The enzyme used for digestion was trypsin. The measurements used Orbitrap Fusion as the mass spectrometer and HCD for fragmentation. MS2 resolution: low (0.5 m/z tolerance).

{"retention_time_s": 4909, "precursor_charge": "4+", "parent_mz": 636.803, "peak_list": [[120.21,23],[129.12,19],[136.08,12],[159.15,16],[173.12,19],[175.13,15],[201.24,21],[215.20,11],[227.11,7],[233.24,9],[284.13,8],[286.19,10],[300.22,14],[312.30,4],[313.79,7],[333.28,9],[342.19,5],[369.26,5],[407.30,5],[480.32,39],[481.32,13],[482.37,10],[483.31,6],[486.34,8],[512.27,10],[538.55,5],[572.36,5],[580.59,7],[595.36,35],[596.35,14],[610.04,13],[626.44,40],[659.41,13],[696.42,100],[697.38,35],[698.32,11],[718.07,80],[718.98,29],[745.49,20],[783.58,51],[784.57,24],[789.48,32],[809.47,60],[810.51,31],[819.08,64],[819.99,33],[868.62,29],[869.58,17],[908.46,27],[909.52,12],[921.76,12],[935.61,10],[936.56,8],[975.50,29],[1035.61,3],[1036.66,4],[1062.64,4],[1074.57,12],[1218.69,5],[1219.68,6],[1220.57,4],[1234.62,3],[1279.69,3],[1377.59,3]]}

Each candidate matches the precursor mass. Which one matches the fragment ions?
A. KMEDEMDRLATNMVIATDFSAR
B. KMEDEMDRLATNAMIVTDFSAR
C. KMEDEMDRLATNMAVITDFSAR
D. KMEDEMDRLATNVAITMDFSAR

Option C: KMEDEMDRLATNMAVITDFSAR.

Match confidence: 99%
Annotation: imm(F) (120.21), y1 (175.13), y3 (333.28), y4 (480.32), y4 M+1 (481.32), b4-H2O (486.34), y5 (595.36), y5 M+1 (596.35), y6 (696.42), y6 M+1 (697.38), b12++ (718.07), b13++ (783.58), y7 (809.47), y7 M+1 (810.51), b14++ (819.08), b15++ (868.62), y8 (908.46), y8 M+1 (909.52), b17++ (975.50), b8 (1035.61), b10 (1219.68), b10 M+1 (1220.57)